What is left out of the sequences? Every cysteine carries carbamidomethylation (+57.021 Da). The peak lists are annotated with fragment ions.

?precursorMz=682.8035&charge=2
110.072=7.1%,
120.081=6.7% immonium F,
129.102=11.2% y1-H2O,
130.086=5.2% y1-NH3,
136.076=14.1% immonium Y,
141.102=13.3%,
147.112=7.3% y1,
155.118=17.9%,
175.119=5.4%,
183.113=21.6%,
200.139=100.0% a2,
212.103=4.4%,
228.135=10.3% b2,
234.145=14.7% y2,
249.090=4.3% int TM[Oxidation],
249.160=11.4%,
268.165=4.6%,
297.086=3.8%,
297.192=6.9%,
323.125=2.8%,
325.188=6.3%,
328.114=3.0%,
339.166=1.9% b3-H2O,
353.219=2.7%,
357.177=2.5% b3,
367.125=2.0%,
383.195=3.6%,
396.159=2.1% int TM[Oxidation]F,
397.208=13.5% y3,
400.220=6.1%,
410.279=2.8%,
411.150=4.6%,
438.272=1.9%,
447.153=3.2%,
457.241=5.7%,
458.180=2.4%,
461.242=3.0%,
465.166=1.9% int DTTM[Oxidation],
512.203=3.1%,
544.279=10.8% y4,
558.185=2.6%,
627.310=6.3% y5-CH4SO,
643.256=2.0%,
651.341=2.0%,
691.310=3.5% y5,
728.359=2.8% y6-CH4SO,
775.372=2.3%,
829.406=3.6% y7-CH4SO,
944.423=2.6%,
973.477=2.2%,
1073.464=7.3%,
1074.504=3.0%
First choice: NIEDTTM[Oxidation]FYSK (firm, 99%)
Mass error: -3.0 ppm
Share of listed intensity explained: 56%
Backbone bonds with an ion: 7 of 10
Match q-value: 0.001
From protein: Glyoxalase domain-containing protein 5 (Glod5, Q9D8I3)
Residues: 35-45
Stretches of unproven order: N1-I2, D4-T6

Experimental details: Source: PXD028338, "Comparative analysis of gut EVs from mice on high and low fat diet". The sample comes from Mus musculus. Sample details: material: small intestine-derived extracellular vesicles; treatment: high-fat diet; extract: ultracentrifugation and sucrose cushion EV pellet. Digestion protease: trypsin. The measurements were made on Q Exactive HF.